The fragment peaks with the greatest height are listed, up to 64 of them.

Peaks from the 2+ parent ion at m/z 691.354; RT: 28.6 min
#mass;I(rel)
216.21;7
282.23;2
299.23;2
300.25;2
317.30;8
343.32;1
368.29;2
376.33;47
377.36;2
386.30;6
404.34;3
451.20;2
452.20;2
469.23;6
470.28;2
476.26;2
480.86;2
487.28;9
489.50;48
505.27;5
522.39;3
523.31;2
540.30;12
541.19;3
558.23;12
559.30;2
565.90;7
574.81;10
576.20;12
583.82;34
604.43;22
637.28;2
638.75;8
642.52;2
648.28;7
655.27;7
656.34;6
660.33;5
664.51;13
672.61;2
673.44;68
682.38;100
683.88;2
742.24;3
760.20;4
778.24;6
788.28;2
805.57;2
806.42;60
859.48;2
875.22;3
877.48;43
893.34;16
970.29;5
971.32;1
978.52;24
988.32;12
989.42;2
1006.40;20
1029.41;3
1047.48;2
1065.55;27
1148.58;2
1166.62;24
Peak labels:
m/z 216.21: b2
m/z 317.30: b3
m/z 376.33: y1
m/z 377.36: y1+i
m/z 386.30: b4-H2O
m/z 487.28: b5-H2O
m/z 489.50: y2
m/z 505.27: b5
m/z 558.23: b6-H2O
m/z 574.81: y9-H2O²⁺
m/z 576.20: b6
m/z 583.82: y9²⁺
m/z 604.43: y3
m/z 638.75: y10-H2O²⁺
m/z 673.44: y4-H2O
m/z 682.38: parent-H2O²⁺
m/z 760.20: b8-H2O
m/z 778.24: b8
m/z 806.42: y5
m/z 859.48: y6-H2O
m/z 875.22: b9-H2O
m/z 877.48: y6
m/z 893.34: b9
m/z 978.52: y7
m/z 988.32: b10-H2O
m/z 1006.40: b10
m/z 1065.55: y8
m/z 1148.58: y9-H2O
m/z 1166.62: y9
Top hit: SQTSTADSDLK(tmt) - 99%
Mods: a TMT 6/10/11-plex tag on K11 | Elemental formula: C53[13C]4H97N14[15N]O24 | Explained intensity: 84% | Cleavages seen: 8 of 10 | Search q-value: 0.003 | From protein: MAP/microtubule affinity-regulating kinase 3 (Mark3, Q03141) | Protein's organism: Mus musculus | Neutral mass: 1380.693 Da

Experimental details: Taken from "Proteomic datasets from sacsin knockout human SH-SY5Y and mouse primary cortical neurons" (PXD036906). The biological material was derived from Mus musculus. Proteolysis was carried out with trypsin. Note that fragmentation was by CID. MS2 resolution: low (0.5 m/z tolerance).